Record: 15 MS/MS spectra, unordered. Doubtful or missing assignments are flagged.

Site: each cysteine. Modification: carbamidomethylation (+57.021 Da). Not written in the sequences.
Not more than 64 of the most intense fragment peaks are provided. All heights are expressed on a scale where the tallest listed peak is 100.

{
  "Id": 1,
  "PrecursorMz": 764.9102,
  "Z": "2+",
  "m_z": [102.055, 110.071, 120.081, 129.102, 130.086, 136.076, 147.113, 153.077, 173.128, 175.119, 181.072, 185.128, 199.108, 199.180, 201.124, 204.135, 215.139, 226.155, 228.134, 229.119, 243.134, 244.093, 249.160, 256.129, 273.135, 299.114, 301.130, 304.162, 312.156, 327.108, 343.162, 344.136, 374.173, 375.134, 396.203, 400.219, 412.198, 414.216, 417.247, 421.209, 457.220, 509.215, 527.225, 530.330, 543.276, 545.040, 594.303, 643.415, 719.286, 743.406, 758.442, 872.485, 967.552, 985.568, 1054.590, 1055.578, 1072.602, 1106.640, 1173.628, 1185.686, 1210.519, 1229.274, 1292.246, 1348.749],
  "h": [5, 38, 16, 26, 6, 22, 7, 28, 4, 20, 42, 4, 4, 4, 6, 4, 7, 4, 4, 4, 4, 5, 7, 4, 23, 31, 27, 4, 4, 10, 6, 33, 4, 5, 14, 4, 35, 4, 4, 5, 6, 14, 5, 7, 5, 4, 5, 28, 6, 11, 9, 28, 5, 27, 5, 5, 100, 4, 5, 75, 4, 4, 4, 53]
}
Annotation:
y1+ +R 175.12
y2+ +E 304.16
y3+ +L 417.25
y4+ +I 530.33
y5+ +I 643.42
y6+ +D 758.44
y7+ +N 872.49
y8+ +L 985.57
y9+ +S 1072.60
y10+ +L 1185.69
y11+ +Y 1348.75
y3-NH3+ 400.22
y8-H2O+ 967.55
y9-H2O+ 1054.59
y9-NH3+ 1055.58
LS-CO internal 173.13
LS internal 201.12
LE-CO internal 215.14
LN internal 228.13
DI internal 229.12
LE internal 243.13
LND internal 343.16
immonium E 102.06
immonium H 110.07
immonium Y 136.08
Suggested sequence: [+42.0106]-HYLSLNDIILER with an M+1 precursor
Probability: 99%
Measured neutral mass: 1527.806 Da (M+1 peak)

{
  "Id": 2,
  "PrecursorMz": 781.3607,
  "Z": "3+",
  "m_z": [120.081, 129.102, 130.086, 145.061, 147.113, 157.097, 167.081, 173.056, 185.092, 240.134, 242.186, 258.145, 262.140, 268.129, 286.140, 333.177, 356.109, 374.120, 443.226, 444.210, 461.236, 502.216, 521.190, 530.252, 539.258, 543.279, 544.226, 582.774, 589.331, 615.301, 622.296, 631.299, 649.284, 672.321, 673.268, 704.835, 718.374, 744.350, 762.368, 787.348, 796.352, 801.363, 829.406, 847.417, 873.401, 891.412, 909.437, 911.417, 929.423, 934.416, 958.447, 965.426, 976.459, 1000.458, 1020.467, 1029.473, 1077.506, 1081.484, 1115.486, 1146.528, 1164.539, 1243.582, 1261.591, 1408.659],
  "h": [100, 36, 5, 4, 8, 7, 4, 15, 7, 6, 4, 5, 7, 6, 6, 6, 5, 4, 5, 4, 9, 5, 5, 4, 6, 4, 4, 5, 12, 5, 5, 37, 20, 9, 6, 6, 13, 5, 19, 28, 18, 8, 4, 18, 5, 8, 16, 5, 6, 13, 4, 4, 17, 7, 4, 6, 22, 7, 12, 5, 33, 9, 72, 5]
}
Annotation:
y1+ +K 147.11
y2+ +D 262.14
y3+ +A 333.18
y4+ +Q 461.24
y5+ +K 589.33
y6+ +E 718.37
y7+ +E 847.42
y8+ +E 976.46
y9+ +T 1077.51
y9++ 539.26
y10+ +S 1164.54
y10++ 582.77
y11+ +P 1261.59
y11++ 631.30
y12+ +F 1408.66
y12++ 704.84
y1-H2O+ 129.10
y1-NH3+ 130.09
y4-H2O+ 443.23
y4-NH3+ 444.21
y7-H2O+ 829.41
y8-H2O+ 958.45
y9-H2O++ 530.25
y10-H2O+ 1146.53
y11-H2O+ 1243.58
y11-H2O++ 622.30
y17-NH3++ 1020.47
PS-CO internal 157.10
PS-H2O internal 167.08
PS internal 185.09
KE-H2O internal 240.13
IK internal 242.19
KE internal 258.15
PST-H2O internal 268.13
PST internal 286.14
EED-H2O internal 356.11
EED internal 374.12
KEED internal 502.22
EEDF internal 521.19
PSTEE internal 544.23
PSTEEE internal 673.27
immonium F 120.08
Suggested sequence: [+42.0106]-EIKEEDFFPSTEEEKQADK with an M+1 precursor
Probability: 99%
Measured neutral mass: 2341.060 Da (M+1 peak)

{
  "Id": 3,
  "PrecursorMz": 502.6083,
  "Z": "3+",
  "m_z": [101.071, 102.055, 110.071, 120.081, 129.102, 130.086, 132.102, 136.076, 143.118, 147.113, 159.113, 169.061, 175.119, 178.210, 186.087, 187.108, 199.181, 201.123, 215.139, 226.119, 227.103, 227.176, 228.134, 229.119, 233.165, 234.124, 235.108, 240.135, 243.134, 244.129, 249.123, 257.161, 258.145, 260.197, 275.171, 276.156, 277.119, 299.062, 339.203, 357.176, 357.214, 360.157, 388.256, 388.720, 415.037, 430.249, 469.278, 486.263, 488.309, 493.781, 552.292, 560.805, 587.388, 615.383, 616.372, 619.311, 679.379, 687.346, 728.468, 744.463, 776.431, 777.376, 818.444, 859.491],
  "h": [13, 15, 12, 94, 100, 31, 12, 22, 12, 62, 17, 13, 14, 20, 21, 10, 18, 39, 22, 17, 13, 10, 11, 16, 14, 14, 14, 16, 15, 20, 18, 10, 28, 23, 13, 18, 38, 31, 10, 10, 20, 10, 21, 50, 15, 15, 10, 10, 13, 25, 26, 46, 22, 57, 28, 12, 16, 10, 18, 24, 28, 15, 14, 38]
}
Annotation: none
Suggested sequence: no reliable match
Measured neutral mass: 1504.803 Da

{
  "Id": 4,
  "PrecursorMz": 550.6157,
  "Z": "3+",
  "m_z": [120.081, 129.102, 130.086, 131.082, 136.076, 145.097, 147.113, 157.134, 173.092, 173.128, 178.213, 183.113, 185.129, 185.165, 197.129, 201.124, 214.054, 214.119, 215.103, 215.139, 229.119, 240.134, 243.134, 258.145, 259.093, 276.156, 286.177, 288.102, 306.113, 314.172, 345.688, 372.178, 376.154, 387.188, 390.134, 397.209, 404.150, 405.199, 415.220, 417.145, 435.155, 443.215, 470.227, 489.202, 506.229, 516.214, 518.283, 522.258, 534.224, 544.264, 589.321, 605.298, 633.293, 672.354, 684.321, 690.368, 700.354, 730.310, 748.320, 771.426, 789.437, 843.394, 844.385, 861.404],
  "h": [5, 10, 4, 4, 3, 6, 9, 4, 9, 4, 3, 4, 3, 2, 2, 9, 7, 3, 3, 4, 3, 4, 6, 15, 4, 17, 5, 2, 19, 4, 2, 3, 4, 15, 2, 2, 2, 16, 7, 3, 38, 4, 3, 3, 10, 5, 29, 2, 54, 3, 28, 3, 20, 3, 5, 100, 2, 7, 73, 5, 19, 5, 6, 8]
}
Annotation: none
Suggested sequence: no confident match
Measured neutral mass: 1648.825 Da

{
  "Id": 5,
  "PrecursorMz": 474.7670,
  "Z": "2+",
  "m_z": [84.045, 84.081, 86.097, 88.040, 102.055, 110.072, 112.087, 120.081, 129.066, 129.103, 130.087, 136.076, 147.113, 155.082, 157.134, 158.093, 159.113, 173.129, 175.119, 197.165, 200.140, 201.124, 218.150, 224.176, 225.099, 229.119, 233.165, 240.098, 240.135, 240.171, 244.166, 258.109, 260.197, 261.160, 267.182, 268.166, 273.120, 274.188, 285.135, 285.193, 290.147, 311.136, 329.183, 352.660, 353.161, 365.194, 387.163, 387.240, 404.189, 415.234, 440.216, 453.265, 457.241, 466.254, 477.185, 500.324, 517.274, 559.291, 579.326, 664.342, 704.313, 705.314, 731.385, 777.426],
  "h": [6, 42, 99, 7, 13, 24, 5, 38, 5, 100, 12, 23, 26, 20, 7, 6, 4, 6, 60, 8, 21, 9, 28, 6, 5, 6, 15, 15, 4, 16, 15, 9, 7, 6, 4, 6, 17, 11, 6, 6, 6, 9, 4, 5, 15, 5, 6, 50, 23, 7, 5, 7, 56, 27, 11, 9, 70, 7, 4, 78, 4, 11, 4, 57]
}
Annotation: none
Suggested sequence: no peptide assigned
Measured neutral mass: 947.519 Da

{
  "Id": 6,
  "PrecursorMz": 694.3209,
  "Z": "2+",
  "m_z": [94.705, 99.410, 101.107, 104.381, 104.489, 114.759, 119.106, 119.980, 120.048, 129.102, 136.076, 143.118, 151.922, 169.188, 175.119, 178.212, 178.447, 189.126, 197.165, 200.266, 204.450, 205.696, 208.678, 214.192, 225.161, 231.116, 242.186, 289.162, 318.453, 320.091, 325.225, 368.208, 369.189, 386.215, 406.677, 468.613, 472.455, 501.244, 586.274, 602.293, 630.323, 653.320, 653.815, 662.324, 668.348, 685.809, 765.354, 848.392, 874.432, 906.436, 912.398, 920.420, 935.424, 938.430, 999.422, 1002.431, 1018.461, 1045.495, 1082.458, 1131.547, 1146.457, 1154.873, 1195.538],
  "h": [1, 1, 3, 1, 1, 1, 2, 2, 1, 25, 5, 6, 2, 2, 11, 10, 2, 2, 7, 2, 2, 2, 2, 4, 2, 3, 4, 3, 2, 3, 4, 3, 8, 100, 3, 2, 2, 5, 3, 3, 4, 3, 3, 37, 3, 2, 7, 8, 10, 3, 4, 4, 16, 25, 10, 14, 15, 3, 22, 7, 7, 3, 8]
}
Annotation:
y1+ +R 175.12
y2+ +N 289.16
y3+ +P 386.22
y4+ +D 501.24
y5+ +T 602.29
y6+ +Y 765.35
y7+ +M[+15.9949] 912.40
y8+ +S 999.42
y9+ +M[+15.9949] 1146.46
b2+ +KI 242.19
b8+ 1002.43
y3-H2O+ 368.21
y3-NH3+ 369.19
y7-CH4SO+ 848.39
y8-CH4SO+ 935.42
y10-CH4SO+ 1195.54
b2-NH3+ 225.16
b3-CH4SO+ 325.23
b8-CH4SO+ 938.43
b9-NH3+ 1082.46
a1+ 101.11
a2+ 214.19
prec-CH4SO++ 662.32
prec-NH3++ 685.81
immonium Y 136.08
Suggested sequence: KIM[+15.9949]SM[+15.9949]YTDPNR
Probability: 99%
Measured neutral mass: 1386.627 Da

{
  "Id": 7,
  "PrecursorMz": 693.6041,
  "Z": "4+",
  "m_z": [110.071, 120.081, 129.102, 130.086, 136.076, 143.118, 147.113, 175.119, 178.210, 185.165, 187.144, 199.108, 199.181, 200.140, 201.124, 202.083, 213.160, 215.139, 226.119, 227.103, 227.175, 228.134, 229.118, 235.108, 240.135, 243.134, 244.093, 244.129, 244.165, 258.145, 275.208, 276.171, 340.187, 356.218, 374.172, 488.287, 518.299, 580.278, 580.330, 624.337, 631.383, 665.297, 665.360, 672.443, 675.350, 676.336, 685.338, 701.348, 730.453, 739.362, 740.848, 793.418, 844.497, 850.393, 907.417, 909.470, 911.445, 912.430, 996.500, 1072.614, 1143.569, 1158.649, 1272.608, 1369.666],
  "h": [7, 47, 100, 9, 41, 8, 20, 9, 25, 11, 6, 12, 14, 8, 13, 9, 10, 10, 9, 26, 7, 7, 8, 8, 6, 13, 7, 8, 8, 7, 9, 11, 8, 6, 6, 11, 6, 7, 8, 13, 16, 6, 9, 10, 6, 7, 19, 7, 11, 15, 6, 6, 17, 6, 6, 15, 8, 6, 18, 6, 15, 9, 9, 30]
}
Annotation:
y1+ +K 147.11
y2+ +K 275.21
y5+ +SFD 624.34
y6+ +D 739.36
y8+ +GI 909.47
y9+ +S 996.50
y10+ +F 1143.57
y11+ +E 1272.61
y12+ +P 1369.67
y12++ 685.34
y15++ +SNE 850.39
y16++ +N 907.42
b2+ +FK 276.17
b4+ +LE 518.30
b5+ +I 631.38
b6+ +V 730.45
b7+ +N 844.50
b10+ +LNS 1158.65
y1-H2O+ 129.10
y1-NH3+ 130.09
y12-H2O++ 676.34
y13-H2O++ 740.85
SGI-H2O internal 240.14
SGI internal 258.15
LEI internal 356.22
PEF internal 374.17
immonium F 120.08
Suggested sequence: FKLEIVNLNSNEPEFSGIDSFDKK with an M+1 precursor
Probability: 90%
Measured neutral mass: 2770.387 Da (M+1 peak)

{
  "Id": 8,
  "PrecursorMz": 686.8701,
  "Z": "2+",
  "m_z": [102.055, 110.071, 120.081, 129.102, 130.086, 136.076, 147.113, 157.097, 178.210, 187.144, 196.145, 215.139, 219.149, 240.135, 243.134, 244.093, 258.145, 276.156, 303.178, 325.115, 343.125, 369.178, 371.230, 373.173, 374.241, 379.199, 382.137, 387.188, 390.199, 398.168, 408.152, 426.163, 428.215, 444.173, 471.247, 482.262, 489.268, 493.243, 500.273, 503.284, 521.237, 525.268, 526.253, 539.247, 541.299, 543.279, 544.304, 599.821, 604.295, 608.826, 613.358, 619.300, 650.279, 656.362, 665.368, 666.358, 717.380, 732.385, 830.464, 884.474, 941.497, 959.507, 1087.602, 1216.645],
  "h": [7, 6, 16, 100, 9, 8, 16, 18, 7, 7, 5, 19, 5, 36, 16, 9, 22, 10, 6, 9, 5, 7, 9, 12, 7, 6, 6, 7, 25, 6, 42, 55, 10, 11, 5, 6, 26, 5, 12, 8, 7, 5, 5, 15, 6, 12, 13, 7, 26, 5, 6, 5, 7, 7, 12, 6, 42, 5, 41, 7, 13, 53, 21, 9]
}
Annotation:
y1+ +K 147.11
y2+ +E 276.16
y3+ +N 390.20
y4+ +V 489.27
y5+ +D 604.30
y6+ +L 717.38
y7+ +I 830.46
y8+ +E 959.51
y9+ +K 1087.60
y9++ 544.30
y10+ +E 1216.65
y10++ 608.83
y1-H2O+ 129.10
y1-NH3+ 130.09
y2-H2O+ 258.15
y3-NH3+ 373.17
y8-H2O+ 941.50
y10-H2O++ 599.82
EKE-H2O internal 369.18
KEI internal 371.23
EKE internal 387.19
EILD internal 471.25
EKEI internal 500.27
immonium E 102.06
Suggested sequence: [+42.0106]-IEKEILDVNEK with an M+1 precursor
Probability: 99%
Measured neutral mass: 1371.726 Da (M+1 peak)

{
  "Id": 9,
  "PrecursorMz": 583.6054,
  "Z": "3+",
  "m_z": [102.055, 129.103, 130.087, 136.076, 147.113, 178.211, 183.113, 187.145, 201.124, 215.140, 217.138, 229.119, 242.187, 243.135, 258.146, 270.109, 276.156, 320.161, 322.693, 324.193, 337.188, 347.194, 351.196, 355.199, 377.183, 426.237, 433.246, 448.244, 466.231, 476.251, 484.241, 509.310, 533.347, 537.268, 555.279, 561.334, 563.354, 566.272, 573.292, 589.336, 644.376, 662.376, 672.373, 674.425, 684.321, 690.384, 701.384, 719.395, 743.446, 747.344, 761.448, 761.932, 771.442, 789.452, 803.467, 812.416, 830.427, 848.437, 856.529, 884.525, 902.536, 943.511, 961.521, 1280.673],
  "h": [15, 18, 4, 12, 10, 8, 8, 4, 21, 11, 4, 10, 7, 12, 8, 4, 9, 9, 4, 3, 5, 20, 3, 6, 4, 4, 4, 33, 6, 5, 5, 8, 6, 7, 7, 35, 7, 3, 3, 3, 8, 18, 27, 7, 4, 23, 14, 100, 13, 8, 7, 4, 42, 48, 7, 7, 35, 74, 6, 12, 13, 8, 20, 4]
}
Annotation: none
Suggested sequence: unassigned
Measured neutral mass: 1747.794 Da

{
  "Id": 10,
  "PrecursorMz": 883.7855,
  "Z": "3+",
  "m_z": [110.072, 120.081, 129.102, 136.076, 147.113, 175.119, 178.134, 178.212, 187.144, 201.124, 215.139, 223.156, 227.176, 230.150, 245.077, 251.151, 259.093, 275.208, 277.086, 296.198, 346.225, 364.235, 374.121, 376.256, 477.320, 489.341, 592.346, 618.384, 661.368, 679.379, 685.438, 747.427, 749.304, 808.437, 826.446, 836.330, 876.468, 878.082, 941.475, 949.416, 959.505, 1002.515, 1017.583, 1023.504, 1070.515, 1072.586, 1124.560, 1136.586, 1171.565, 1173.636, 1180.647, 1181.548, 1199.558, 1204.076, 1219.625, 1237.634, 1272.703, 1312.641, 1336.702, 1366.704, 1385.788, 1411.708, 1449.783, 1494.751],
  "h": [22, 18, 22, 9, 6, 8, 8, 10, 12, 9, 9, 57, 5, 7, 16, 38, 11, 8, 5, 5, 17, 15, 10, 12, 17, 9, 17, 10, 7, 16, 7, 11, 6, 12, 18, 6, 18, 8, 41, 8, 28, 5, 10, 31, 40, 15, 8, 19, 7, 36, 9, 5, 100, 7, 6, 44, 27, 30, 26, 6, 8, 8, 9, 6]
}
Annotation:
y1+ +K 147.11
y2+ +K 275.21
y3+ +T 376.26
y4+ +L 489.34
y5+ +E 618.38
y6+ +E 747.43
y7+ +E 876.47
y8+ +M[+15.9949] 1023.50
y9+ +I 1136.59
y10+ +T 1237.63
y11+ +V 1336.70
y12+ +I 1449.78
b2+ +HI 251.15
b3+ +L 364.24
b4+ +I 477.32
b5+ +D 592.35
b6+ +S 679.38
b7+ +F 826.45
b8+ +D 941.48
b9+ +E 1070.52
b10+ +E 1199.56
b11+ +I 1312.64
b12+ +V 1411.71
y1-H2O+ 129.10
y8-CH4SO+ 959.51
y9-CH4SO+ 1072.59
y10-CH4SO+ 1173.64
y10-H2O+ 1219.63
y11-CH4SO+ 1272.70
y12-CH4SO+ 1385.79
b3-H2O+ 346.23
b6-H2O+ 661.37
b7-H2O+ 808.44
b10-H2O+ 1181.55
b13-H2O+ 1494.75
a2+ 223.16
a10+ 1171.57
TI-CO internal 187.14
VT internal 201.12
TI internal 215.14
IL internal 227.18
TK internal 230.15
DE internal 245.08
EE internal 259.09
M[+15.9949]E internal 277.09
DEE internal 374.12
immonium H 110.07
immonium F 120.08
Suggested sequence: HILIDSFDEEIVTIM[+15.9949]EEELTKK with an M+1 precursor
Probability: 99%
Measured neutral mass: 2648.335 Da (M+1 peak)

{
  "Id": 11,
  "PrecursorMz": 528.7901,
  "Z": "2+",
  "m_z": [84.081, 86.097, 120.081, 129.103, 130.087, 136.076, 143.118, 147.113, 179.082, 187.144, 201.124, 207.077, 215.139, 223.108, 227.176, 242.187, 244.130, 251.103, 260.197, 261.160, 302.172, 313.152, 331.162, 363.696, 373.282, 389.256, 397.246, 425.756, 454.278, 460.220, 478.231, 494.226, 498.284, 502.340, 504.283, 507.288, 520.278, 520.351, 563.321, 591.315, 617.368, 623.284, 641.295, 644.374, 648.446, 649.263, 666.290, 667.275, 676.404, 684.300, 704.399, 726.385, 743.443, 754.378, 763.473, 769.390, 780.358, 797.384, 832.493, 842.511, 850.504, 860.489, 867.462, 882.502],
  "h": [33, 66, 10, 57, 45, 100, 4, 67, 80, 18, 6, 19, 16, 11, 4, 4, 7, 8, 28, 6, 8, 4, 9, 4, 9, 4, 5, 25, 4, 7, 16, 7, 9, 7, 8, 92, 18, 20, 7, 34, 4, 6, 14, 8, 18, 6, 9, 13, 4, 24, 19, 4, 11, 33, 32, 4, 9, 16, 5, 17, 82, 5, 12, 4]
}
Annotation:
y1+ +K 147.11
y2+ +I 260.20
y3+ +I 373.28
y4+ +F 520.35
y5+ +K 648.45
y6+ +D 763.47
y7+ +S 850.50
y7++ 425.76
y1-H2O+ 129.10
y1-NH3+ 130.09
y2-H2O+ 242.19
y4-H2O+ 502.34
y7-H2O+ 832.49
II internal 227.18
DK internal 244.13
FI internal 261.16
SDK-H2O internal 313.15
SDK internal 331.16
KFI internal 389.26
SDKF internal 478.23
DKFI internal 504.28
immonium K-NH3 84.08
immonium L/I 86.10
immonium F 120.08
immonium Y 136.08
Suggested sequence: [+42.0106]-YSDKFIIK with an M+1 precursor
Probability: 90%
Measured neutral mass: 1055.566 Da (M+1 peak)

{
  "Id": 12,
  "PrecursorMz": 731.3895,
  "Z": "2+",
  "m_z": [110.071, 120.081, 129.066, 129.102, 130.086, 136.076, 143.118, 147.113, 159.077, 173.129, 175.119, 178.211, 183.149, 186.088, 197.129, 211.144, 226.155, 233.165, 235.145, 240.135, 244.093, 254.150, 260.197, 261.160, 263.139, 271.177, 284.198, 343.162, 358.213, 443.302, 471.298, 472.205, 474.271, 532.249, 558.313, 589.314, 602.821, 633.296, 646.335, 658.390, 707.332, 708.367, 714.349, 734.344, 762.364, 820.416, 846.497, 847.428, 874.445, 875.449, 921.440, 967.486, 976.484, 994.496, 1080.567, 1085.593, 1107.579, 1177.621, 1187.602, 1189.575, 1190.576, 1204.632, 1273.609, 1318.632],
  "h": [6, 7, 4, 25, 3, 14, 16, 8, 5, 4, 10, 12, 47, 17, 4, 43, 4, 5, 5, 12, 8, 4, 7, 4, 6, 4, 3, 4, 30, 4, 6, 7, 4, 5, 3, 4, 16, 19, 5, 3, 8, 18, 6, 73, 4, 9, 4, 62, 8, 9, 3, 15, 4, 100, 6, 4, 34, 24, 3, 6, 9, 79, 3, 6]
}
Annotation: none
Suggested sequence: no confident match
Measured neutral mass: 1460.764 Da

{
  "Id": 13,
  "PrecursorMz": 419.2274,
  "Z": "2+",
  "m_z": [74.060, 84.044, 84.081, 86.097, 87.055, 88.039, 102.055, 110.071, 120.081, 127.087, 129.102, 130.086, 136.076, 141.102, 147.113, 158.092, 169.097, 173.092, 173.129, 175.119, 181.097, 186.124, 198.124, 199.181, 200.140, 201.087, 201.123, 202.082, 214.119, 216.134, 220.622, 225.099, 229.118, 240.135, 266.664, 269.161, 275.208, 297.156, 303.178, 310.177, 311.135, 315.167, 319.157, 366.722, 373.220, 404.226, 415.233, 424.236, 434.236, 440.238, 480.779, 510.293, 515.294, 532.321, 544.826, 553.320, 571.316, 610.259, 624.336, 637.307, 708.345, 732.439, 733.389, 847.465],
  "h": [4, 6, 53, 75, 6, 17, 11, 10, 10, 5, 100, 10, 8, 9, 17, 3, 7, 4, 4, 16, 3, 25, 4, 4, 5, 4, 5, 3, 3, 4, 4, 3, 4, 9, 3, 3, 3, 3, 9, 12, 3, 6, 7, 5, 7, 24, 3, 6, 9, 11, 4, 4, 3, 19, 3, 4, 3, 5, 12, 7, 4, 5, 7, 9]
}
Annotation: none
Suggested sequence: no confident match
Measured neutral mass: 836.440 Da

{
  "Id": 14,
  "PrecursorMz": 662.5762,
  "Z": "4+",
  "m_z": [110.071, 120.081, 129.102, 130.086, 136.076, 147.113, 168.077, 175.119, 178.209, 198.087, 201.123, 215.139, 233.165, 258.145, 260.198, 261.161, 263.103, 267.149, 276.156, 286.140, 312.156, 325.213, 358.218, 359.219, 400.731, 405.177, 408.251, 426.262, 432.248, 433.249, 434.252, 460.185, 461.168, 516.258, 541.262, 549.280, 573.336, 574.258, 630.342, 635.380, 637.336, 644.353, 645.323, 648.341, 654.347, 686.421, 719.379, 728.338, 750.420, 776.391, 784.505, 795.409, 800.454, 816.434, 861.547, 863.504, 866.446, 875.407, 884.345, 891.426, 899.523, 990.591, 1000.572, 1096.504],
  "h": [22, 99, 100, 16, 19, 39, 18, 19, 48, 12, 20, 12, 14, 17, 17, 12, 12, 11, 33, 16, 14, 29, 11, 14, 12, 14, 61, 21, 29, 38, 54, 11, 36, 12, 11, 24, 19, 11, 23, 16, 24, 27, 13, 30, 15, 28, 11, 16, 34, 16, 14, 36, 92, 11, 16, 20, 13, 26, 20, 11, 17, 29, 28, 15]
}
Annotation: none
Suggested sequence: none found
Measured neutral mass: 2646.276 Da

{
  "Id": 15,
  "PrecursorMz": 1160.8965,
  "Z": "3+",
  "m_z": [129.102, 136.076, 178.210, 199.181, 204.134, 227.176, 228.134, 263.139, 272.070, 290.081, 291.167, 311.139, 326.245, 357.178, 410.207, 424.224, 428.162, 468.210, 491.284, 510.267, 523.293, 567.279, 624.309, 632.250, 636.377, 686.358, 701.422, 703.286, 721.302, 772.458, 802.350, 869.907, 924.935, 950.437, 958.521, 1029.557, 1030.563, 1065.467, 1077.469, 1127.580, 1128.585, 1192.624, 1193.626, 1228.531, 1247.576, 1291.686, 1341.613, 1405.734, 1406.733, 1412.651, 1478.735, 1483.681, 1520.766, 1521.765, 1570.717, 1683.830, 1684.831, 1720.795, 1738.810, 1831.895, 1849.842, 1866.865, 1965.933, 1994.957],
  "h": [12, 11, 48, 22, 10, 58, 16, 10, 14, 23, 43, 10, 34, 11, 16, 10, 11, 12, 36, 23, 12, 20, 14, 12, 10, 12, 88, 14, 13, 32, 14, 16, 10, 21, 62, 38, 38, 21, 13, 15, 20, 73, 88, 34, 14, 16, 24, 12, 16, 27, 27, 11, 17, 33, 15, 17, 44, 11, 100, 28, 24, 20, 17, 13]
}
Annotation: none
Suggested sequence: not identified
Measured neutral mass: 3479.668 Da

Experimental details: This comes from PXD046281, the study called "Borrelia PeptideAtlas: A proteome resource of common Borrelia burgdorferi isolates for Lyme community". The biological material was derived from Borreliella burgdorferi. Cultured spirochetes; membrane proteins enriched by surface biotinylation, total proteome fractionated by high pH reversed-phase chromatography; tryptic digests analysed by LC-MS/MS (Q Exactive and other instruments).